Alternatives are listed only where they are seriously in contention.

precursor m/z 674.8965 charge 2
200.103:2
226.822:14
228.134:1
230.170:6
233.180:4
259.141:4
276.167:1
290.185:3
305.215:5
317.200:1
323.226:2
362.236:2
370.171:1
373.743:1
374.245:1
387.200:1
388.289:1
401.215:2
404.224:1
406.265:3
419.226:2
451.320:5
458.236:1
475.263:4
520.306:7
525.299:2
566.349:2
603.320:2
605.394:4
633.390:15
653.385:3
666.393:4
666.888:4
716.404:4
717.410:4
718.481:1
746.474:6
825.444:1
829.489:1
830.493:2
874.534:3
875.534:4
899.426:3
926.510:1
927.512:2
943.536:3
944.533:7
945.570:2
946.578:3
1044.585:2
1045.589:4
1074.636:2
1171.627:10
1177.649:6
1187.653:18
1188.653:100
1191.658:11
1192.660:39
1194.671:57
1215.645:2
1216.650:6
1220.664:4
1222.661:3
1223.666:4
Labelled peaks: 276.167 is y2, 404.224 is y3, 475.263 is y4, 603.320 is y5, 716.404 is y6, 829.489 is y7, 943.536 is y8, 406.265 is b1, 520.306 is b2, 633.390 is b3, 746.474 is b4, 874.534 is b5, 945.570 is b6, 259.141 is y2-17, 387.200 is y3-17, 458.236 is y4-17, 926.510 is y8-17, 605.394 is a3, 718.481 is a4, 305.215 is cleaved tag
Rank 1: (tmtpro)-TNIIQAQTR [99%]
Chemical formula: C51[13C]7H102N16[15N]2O18
Precursor error: -0.8 ppm
Residues whose order the peaks leave open: T8-R9

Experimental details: The peptides come from proteins digested with trypsin. The instrument was Orbitrap Fusion Lumos.